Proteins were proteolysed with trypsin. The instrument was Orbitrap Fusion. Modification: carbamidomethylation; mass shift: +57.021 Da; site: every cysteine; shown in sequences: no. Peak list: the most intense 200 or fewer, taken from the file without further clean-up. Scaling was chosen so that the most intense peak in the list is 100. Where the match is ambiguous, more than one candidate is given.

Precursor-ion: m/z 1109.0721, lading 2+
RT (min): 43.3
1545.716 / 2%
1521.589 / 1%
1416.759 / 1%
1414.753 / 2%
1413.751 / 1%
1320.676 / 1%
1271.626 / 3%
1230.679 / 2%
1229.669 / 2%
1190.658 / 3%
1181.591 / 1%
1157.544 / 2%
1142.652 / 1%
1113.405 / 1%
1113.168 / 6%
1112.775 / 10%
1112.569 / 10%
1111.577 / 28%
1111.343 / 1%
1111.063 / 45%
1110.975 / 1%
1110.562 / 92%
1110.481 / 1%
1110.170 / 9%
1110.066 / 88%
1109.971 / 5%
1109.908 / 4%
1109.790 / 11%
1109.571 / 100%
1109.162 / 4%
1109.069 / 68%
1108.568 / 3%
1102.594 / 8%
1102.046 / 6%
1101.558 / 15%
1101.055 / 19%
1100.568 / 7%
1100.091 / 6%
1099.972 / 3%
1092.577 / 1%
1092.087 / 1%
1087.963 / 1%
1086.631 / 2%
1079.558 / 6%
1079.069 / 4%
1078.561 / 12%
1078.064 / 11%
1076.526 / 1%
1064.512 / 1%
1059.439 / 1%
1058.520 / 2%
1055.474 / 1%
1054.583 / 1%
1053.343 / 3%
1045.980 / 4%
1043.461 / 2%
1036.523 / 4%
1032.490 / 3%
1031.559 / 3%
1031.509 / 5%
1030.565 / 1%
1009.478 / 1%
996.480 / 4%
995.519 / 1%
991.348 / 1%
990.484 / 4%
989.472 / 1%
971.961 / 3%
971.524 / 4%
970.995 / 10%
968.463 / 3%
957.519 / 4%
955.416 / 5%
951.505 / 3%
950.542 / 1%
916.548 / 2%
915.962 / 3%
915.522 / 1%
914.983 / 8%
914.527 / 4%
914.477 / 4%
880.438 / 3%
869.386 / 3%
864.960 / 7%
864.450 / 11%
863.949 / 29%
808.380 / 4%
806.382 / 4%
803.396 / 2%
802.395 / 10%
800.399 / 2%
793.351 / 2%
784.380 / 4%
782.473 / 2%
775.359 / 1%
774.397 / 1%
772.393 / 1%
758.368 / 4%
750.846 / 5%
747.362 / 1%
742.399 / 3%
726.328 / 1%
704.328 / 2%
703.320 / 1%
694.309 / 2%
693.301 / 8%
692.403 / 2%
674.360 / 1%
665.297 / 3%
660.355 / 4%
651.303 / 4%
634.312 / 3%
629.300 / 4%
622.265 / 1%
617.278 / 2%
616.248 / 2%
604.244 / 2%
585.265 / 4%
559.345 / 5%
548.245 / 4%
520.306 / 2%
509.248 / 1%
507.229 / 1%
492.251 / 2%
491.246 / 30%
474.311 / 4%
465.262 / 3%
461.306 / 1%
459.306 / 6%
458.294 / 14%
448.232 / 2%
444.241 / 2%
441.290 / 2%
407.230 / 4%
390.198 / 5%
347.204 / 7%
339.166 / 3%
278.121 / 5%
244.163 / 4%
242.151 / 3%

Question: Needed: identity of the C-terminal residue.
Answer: K = lysine.

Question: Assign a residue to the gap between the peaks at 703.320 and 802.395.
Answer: They sit 99.075 apart, and that matches valine (V) (residue mass 99.068).

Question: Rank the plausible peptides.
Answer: FELTPDVWSIDGGQLTPTLK
Posterior probability: 99%
Lower-ranked matches: none close

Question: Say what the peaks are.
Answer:
390.198: b3
458.294: y4
491.246: b4
492.251: b4 M+1
559.345: y5
585.265: int PDVWS
703.320: b6
774.397: a7
782.473: y7-H2O
784.380: b7-H2O
802.395: b7
803.396: b7 M+1
863.949: y16^2
864.450: y16^2 M+1
914.477: y17^2
914.527: y9
915.522: y9 M+1
1100.568: precursor-NH3^2
1109.069: precursor^2
1109.571: precursor^2 M+1
1142.652: y11
1229.669: y12
1230.679: y12 M+1
1545.716: b14

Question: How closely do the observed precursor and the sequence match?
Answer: The error is -3.1 ppm relative to the theoretical m/z of 1109.0755.